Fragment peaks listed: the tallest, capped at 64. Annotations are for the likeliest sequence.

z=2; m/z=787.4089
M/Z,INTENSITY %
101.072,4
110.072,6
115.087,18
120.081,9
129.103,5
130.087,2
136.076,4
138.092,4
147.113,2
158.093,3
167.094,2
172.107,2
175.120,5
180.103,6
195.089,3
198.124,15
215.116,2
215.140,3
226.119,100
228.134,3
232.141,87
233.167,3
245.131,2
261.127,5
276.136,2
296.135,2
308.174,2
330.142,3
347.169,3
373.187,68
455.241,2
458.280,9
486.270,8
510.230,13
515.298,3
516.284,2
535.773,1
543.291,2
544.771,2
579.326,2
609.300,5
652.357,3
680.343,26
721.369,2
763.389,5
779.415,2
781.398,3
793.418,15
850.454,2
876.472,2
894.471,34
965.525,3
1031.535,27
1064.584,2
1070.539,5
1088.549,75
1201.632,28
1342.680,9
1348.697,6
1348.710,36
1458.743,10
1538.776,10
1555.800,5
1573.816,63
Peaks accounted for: 175.120 [y1]; 232.141 [y2]; 347.169 [y3]; 510.230 [y4]; 609.300 [y5]; 793.418 [y7]; 1031.535 [y9]; 1088.549 [y10]; 544.771 [y10^2]; 1201.632 [y11]; 1348.697 [y12]; 226.119 [b2]; 373.187 [b3]; 486.270 [b4]; 543.291 [b5]; 680.343 [b6]; 781.398 [b7]; 894.471 [b8]; 965.525 [b9]; 1064.584 [b10]; 1342.680 [b12]; 158.093 [y1-NH3]; 215.116 [y2-NH3]; 330.142 [y3-NH3]; 1070.539 [y10-H2O]; 535.773 [y10-H2O^2]; 1458.743 [y13-H2O]; 763.389 [b7-H2O]; 876.472 [b8-H2O]; 198.124 [a2]; 515.298 [a5]; 652.357 [a6]; 1573.816 [prec]; 167.094 [int(GH-CO)]; 195.089 [int(GH)]; 215.140 [int(TI)]; 276.136 [int(QF)]; 296.135 [int(GHT)]; 308.174 [int(IGH)]; 455.241 [int(FIGH)]; 101.072 [Imm-Q]; 110.072 [Imm-H]; 120.081 [Imm-F]; 136.076 [Imm-Y]
Suggested sequence: PQFIGHTIAVYDGR (confident)
Modifications: none
Molecular formula: C72H108N20O20
Monoisotopic mass: 1572.8049 Da
Precursor error: -1.0 ppm
Explained intensity: 85%
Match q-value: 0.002
Species: Bacillus subtilis
Precursor neutral mass: 1572.803 Da
Order not fixed by the main ion series: P1-Q2

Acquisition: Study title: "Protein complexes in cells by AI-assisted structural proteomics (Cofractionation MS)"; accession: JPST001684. This sample is of Bacillus subtilis subsp. subtilis str. 168 origin. B. subtilis 168 cells crosslinked in cell with DSSO or untreated, lysed, native size-exclusion co-fractionation, trypsin digestion, C18 cleanup; label-free LC-MS/MS on Q Exactive HF with Ultimate 3000, 90 min gradient; MaxQuant peak lists. Conditions of this sample: strain: 168. Proteolysis: trypsin.